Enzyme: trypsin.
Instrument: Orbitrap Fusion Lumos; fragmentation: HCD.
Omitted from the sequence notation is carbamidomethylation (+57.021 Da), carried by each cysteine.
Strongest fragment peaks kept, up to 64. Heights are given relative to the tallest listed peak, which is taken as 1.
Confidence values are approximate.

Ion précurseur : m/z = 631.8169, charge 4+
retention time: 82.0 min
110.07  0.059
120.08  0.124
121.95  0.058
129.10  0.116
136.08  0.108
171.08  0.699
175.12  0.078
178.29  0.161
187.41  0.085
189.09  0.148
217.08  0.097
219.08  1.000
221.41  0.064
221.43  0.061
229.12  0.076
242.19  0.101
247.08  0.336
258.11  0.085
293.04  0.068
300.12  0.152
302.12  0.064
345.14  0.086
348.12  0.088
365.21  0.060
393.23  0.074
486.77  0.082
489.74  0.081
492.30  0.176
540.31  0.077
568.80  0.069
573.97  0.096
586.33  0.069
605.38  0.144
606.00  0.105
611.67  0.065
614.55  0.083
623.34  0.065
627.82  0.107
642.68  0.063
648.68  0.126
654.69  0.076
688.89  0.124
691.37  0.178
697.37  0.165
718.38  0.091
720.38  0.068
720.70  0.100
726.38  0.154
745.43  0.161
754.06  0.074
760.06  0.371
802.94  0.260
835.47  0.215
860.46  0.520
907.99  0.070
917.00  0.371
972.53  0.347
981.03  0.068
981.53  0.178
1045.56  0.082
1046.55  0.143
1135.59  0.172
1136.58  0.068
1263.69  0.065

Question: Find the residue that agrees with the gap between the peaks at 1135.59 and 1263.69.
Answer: The gap amounts to 128.10; the matching residue is lysine (K) at residue mass 128.09.

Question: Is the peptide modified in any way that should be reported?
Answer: None to report.

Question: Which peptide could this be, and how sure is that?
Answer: DMTSEQLDDILKYHTEIVFAR, 0.99

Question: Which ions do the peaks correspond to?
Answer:
110.07  immonium H
120.08  immonium F
136.08  immonium Y
171.08  int(TS-18)
175.12  y1
189.09  int(TS)
217.08  int(SE)
219.08  a2
229.12  int(LD)
242.19  int(LK)
247.08  b2
258.11  int(EQ)
345.14  int(SEQ)
348.12  b3
393.23  y3
486.77  y8^2
492.30  y4
573.97  y14^3
605.38  y5
611.67  y15^3
623.34  y10-18^2
688.89  y11^2
697.37  y17^3
726.38  y18^3
745.43  y12^2
760.06  y19^3
802.94  y13^2
835.47  y7
860.46  y14^2
907.99  y15-18^2
917.00  y15^2
972.53  y8
981.03  y16^2
1045.56  y17^2
1135.59  y9
1263.69  y10

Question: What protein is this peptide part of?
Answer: Sodium/potassium-transporting ATPase subunit alpha-1 (ATP1A1, P05023), residues 672 to 692.

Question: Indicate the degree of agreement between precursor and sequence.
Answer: The m/z calculates to 631.8152, so the error is +2.8 ppm.

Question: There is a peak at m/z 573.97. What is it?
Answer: m/z 573.97 is due to y14^3, that is, the last 14 residues (DDILKYHTEIVFAR), charge 3+.